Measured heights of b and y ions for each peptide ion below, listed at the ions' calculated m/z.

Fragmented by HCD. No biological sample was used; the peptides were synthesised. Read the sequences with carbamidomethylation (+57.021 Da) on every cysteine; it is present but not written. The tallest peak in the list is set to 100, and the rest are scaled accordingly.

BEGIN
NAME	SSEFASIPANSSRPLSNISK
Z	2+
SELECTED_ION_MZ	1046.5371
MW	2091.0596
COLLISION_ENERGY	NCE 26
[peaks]
  147.1128; 0.8 = y1
  234.1448; 5.6 = y2
  304.1139; 4.3 = b3
  451.1823; 6.4 = b4
  522.2195; 5.7 = b5
  548.3038; 2.8 = y5
  609.2515; 8.2 = b6
  685.8730; 21.3 = y13++
  722.3356; 5.7 = b7
  742.4150; 4.2 = y14++
  758.4407; 3.9 = y7
  785.9310; 6.3 = y15++
  821.4496; 4.6 = y16++
  894.9838; 6.6 = y17++
  914.5418; 1.7 = y8
  959.5051; 1.9 = y18++
  1001.5738; 2.0 = y9
  1088.6058; 4.2 = y10
  1202.6488; 3.2 = y11
  1273.6859; 2.5 = y12
  1334.6335; 2.6 = b13
  1370.7386; 100.0 = y13
  1483.8228; 4.9 = y14
  1570.8547; 6.1 = y15
  1641.8918; 3.2 = y16
  1858.9293; 2.6 = b18
END

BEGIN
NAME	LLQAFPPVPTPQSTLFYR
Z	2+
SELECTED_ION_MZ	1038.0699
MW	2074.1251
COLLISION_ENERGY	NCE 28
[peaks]
  175.1190; 0.6 = y1
  227.1754; 1.4 = b2
  355.2340; 8.1 = b3
  426.2711; 12.6 = b4
  573.3395; 14.8 = b5
  605.3168; 0.6 = y10++
  670.3923; 2.4 = b6
  703.3774; 0.8 = y12++
  751.9037; 100.0 = y13++
  786.4145; 0.6 = y6
  825.4379; 4.0 = y14++
  866.5134; 4.2 = b8
  1011.5258; 2.9 = y8
  1209.6262; 15.4 = y10
  1405.7474; 7.4 = y12
  1502.8002; 50.6 = y13
  1649.8687; 0.9 = y14
END

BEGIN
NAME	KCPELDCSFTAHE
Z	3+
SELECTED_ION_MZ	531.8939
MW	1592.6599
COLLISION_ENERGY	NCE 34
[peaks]
  148.0604; 32.0 = y1
  258.1178; 7.0 = b4++
  285.1194; 100.0 = y2
  289.1329; 32.2 = b2
  302.6399; 6.7 = y5++
  314.6598; 3.0 = b5++
  346.1559; 0.8 = y6++
  356.1565; 32.0 = y3
  372.1733; 12.6 = b6++
  386.1856; 2.8 = b3
  426.1713; 6.7 = y7++
  452.1886; 0.9 = b7++
  457.2041; 51.5 = y4
  515.2283; 48.5 = b4
  569.2388; 0.7 = b9++
  604.2725; 34.4 = y5
  628.3123; 16.4 = b5
  653.2744; 0.8 = y11++
  691.3046; 29.9 = y6
  743.3392; 20.2 = b6
  851.3352; 8.0 = y7
  903.3699; 2.4 = b7
  966.3622; 3.2 = y8
  990.4019; 2.3 = b8
  1079.4463; 0.6 = y9
END

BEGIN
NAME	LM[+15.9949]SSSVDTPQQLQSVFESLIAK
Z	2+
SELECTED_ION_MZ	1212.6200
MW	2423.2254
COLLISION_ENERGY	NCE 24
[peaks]
  147.1128; 2.8 = y1
  218.1499; 13.2 = y2
  261.1267; 10.8 = b2
  331.2340; 11.4 = y3
  348.1588; 7.0 = b3
  435.1908; 6.0 = b4
  444.3181; 4.9 = y4
  522.2228; 4.4 = b5
  531.3501; 13.7 = y5
  621.2913; 14.3 = b6
  660.3926; 10.9 = y6
  736.3182; 27.0 = b7
  794.4407; 8.7 = y14++
  807.4611; 32.9 = y7
  837.3658; 36.7 = b8
  844.9645; 5.0 = y15++
  902.4780; 1.3 = y16++
  906.5295; 6.2 = y8
  934.4186; 1.2 = b9
  952.0122; 1.7 = y17++
  993.5615; 24.9 = y9
  995.5282; 2.8 = y18++
  1039.0442; 3.6 = y19++
  1062.4772; 4.4 = b10
  1082.5602; 14.2 = y20++
  1121.6201; 23.8 = y10
  1156.0779; 2.0 = y21++
  1190.5358; 5.8 = b11
  1234.7042; 19.8 = y11
  1303.6199; 9.6 = b12
  1362.7627; 10.4 = y12
  1431.6785; 7.7 = b13
  1490.8213; 3.9 = y13
  1518.7104; 1.7 = b14
  1587.8740; 100.0 = y14
  1617.7788; 5.6 = b15
  1688.9218; 24.6 = y15
  1764.8473; 1.7 = b16
  1803.9487; 27.6 = y16
  1893.8899; 1.0 = b17
  1903.0171; 4.6 = y17
  1990.0492; 3.6 = y18
END

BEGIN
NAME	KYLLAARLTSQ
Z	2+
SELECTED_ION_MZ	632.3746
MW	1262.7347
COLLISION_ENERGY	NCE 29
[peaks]
  147.0764; 34.0 = y1
  234.1084; 30.9 = y2
  292.1656; 44.1 = b2
  335.1561; 5.8 = y3
  405.2496; 41.3 = b3
  408.7581; 1.5 = b7++
  430.2534; 1.0 = y8++
  448.2402; 2.9 = y4
  465.3002; 1.4 = b8++
  486.7955; 1.3 = y9++
  515.8240; 12.7 = b9++
  518.3337; 27.6 = b4
  559.3400; 14.2 = b10++
  589.3708; 14.0 = b5
  604.3413; 13.9 = y5
  660.4079; 5.1 = b6
  675.3784; 43.8 = y6
  746.4155; 96.7 = y7
  816.5090; 3.4 = b7
  859.4996; 80.3 = y8
  929.5931; 3.7 = b8
  972.5837; 100.0 = y9
  1030.6407; 6.8 = b9
  1117.6729; 6.4 = b10
  1135.6470; 60.3 = y10
END

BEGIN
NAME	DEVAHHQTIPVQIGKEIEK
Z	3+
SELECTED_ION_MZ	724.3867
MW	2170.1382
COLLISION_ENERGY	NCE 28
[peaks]
  147.1128; 9.3 = y1
  245.0768; 14.3 = b2
  276.1554; 4.9 = y2
  344.1452; 9.5 = b3
  389.2395; 4.2 = y3
  409.1830; 8.9 = b7++
  415.1823; 3.9 = b4
  459.7068; 66.3 = b8++
  472.7742; 8.9 = y8++
  516.2489; 49.2 = b9++
  518.2820; 2.6 = y4
  552.2413; 6.8 = b5
  564.7753; 12.0 = b10++
  570.8348; 100.0 = y10++
  614.3094; 14.1 = b11++
  627.3768; 5.3 = y11++
  646.3770; 2.4 = y5
  678.3387; 22.1 = b12++
  689.3002; 8.7 = b6
  703.3985; 35.0 = y6
  734.8808; 5.2 = b13++
  741.9299; 6.4 = y13++
  810.4594; 13.0 = y14++
  816.4825; 29.8 = y7
  817.3588; 4.5 = b7
  878.9888; 7.5 = y15++
  891.9603; 2.6 = b16++
  914.5074; 7.9 = y16++
  918.4064; 17.7 = b8
  944.5411; 27.2 = y8
  948.5023; 4.4 = b17++
  964.0416; 5.2 = y17++
  1013.0236; 8.9 = b18++
  1031.4905; 53.3 = b9
  1043.6095; 9.4 = y9
  1140.6624; 75.8 = y10
  1227.6117; 5.5 = b11
  1355.6703; 1.7 = b12
END

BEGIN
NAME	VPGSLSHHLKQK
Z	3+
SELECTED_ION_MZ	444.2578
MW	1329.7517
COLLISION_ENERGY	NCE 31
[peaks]
  147.1128; 14.6 = y1
  197.1284; 5.4 = b2
  275.1714; 11.3 = y2
  327.2083; 21.3 = y5++
  341.1819; 1.5 = b4
  395.7378; 4.1 = y6++
  403.2664; 11.3 = y3
  439.2538; 8.2 = y7++
  495.7958; 6.1 = y8++
  516.3504; 14.8 = y4
  539.3118; 19.5 = y9++
  567.8226; 100.0 = y10++
  592.8304; 0.7 = b11++
  616.3489; 88.0 = y11++
  653.4093; 15.4 = y5
  790.4683; 5.8 = y6
  877.5002; 8.0 = y7
  990.5844; 1.6 = y8
  1077.6163; 0.9 = y9
  1134.6378; 1.3 = y10
END

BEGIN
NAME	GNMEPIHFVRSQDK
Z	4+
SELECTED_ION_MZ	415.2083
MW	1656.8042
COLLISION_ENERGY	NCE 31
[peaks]
  147.1128; 21.5 = y1
  172.0717; 16.3 = b2
  262.1397; 3.9 = y2
  303.1122; 1.0 = b3
  317.1694; 1.0 = y5++
  339.5139; 9.0 = y8+++
  366.7036; 5.9 = y6++
  377.2086; 4.0 = y9+++
  390.1983; 1.3 = y3
  409.5595; 42.8 = y10+++
  440.2378; 32.5 = y7++
  477.2303; 4.1 = y4
  508.7672; 100.0 = y8++
  565.3093; 23.1 = y9++
  613.8356; 42.6 = y10++
  633.3315; 5.8 = y5
  732.3999; 12.7 = y6
  879.4683; 23.4 = y7
  1016.5272; 7.8 = y8
END

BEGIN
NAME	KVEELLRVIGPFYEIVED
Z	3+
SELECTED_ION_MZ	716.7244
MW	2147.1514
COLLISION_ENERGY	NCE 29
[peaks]
  134.0448; 9.1 = y1
  228.1707; 1.5 = b2
  263.0874; 14.6 = y2
  362.1558; 7.6 = y3
  475.2399; 1.1 = y4
  540.8424; 1.6 = b9++
  569.3531; 2.1 = b10++
  599.3399; 1.1 = b5
  617.8795; 2.3 = b11++
  691.4138; 21.5 = b12++
  772.9454; 20.4 = b13++
  837.4667; 100.0 = b14++
  894.0087; 47.9 = b15++
  943.5429; 15.6 = b16++
  967.5935; 2.2 = b8
  1008.0642; 1.2 = b17++
  1080.6776; 8.9 = b9
  1137.6990; 3.0 = b10
END

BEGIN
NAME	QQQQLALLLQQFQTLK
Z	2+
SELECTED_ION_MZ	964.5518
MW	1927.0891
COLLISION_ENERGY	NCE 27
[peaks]
  147.1128; 11.6 = y1
  257.1244; 55.0 = b2
  260.1969; 17.9 = y2
  361.2445; 20.9 = y3
  385.1830; 40.6 = b3
  489.3031; 24.3 = y4
  513.2416; 23.1 = b4
  626.3256; 16.0 = b5
  636.3715; 26.1 = y5
  697.3628; 28.2 = b6
  764.4301; 32.0 = y6
  810.4468; 15.5 = b7
  892.4887; 63.2 = y7
  923.5309; 29.6 = b8
  1005.5728; 90.8 = y8
  1036.6150; 13.2 = b9
  1118.6569; 91.4 = y9
  1231.7408; 76.1 = y10
  1302.7780; 100.0 = y11
  1415.8621; 34.0 = y12
  1543.9207; 26.5 = y13
  1671.9792; 12.1 = y14
END